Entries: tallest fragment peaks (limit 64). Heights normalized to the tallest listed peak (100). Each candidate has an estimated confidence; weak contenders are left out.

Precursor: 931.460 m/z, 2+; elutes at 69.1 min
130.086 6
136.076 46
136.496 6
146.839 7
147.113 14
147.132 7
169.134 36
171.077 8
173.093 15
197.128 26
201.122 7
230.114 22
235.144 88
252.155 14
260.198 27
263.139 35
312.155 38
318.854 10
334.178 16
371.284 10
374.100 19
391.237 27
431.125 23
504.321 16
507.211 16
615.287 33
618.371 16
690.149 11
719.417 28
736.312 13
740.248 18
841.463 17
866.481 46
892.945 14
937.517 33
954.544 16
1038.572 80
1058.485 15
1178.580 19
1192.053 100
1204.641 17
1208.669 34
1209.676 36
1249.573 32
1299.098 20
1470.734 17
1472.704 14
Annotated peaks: 147.113 y1 | 260.198 y2 | 391.237 y3 | 504.321 y4 | 618.371 y5 | 719.417 y6 | 866.481 y7 | 937.517 y8 | 1038.572 y9 | 1208.669 y11 | 1470.734 y13 | 263.139 b2 | 507.211 b4 | 130.086 y1-NH3 | 235.144 a2 | 173.093 int. TA | 136.076 Imm-Y | 1209.676 y11 iso1
Proposed peptide: YVEDM(ox)GLTAFTNLMIK
Estimated probability: 99%
Formula: C83H132N18O26S2
Explained intensity: 50%
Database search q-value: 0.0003
From protein: Murinoglobulin-1 (Mug1, P28665)
Location: 660-675

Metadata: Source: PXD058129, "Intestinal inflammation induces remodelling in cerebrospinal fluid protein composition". Sample species: Mus musculus. CSF (20 µL) enriched with PreOmics ENRICH-iST kit, trypsin digestion, desalting; EASY-nLC 1000 C18 column, 100 min gradient, Q Exactive data-dependent acquisition, label-free. Sample details: material: cerebrospinal fluid; extract: ENRICH-iST bead enrichment. Peptides were generated by digestion with trypsin. The instrument in this experiment was Q Exactive.